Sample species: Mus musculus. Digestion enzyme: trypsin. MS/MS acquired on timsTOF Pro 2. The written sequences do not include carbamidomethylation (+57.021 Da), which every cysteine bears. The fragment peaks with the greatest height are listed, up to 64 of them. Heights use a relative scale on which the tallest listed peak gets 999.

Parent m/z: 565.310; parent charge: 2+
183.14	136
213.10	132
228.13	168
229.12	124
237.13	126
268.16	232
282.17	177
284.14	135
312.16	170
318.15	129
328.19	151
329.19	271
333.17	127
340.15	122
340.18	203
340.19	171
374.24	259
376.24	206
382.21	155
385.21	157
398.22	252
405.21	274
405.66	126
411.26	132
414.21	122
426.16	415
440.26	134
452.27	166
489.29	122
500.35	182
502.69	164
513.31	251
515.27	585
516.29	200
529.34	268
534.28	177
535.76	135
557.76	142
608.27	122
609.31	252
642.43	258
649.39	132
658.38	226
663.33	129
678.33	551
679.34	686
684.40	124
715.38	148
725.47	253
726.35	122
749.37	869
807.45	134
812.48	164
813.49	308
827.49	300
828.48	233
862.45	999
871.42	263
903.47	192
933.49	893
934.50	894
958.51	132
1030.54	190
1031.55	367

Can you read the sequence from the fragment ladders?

The precursor is at m/z 565.310, its charge is 2+, and its neutral mass is 1128.605 Da.

y series, reading in from the C-terminus, initial value water plus a proton (19.018):
y 329.19: +310.17 = an unassigned stretch
y 515.27: +186.08 = W
y 678.33: +163.06 = Y
y 749.37: +71.04 = A
y 862.45: +113.08 = L/I
y 933.49: +71.04 = A
y 1030.54: +97.05 = P
Step from the final y ion to the whole peptide (MH+): 99.07 = V

So far the sequence reads VPALAYW<gap 310.17>, with masses in place of the unread parts. Leu and Ile weigh the same, so both are written L.

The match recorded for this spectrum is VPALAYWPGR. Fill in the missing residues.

310.17: PGR, 310.175 by calculation
Peptide mass: 1128.608 Da (calculated).

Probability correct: 0.99
Explained peaks:
  862.45 y7
  934.50 y8+i
  933.49 y8
  749.37 y6
  515.27 y4
  678.33 y5
  329.19 y3
  268.16 b3
  1030.54 y9
  312.16 y3-NH3